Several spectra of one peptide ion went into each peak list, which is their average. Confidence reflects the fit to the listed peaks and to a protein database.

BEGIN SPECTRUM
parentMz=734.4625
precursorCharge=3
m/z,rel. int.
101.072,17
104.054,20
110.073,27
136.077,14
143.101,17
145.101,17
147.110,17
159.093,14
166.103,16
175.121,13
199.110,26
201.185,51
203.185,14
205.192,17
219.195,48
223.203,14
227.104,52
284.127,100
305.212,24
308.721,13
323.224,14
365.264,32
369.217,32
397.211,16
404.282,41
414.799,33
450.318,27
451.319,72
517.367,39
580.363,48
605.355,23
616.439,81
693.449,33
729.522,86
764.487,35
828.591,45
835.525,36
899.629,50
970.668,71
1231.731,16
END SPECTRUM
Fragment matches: y1 +K(itraq8) 451.32, y2 +E 580.36, y3 +L 693.45, y4 +A 764.49, y5 +A 835.53, y9 1231.73, b1 +(itraq8)-V 404.28, b2 +L 517.37, b3 +V 616.44, b4 +L 729.52, b5 +V 828.59, b6 +A 899.63, b7 +A 970.67, PE-CO internal 199.11, PE internal 227.10, PEG internal 284.13, PEGI internal 397.21, tag ion 305.21
Best candidate: (itraq8)-VLVLVAAPEGIAALEK(itraq8)
Assignment confidence: 99%
Elemental formula: C88[13C]14H177N23[15N]2O27 | Calculated mass: 2200.3656 Da | Share of listed intensity explained: 64% | Protein match: Uracil phosphoribosyltransferase (upp, P0A8F0) | Residues: 156-171

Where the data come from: Source organism: Escherichia coli. Fragmentation by HCD.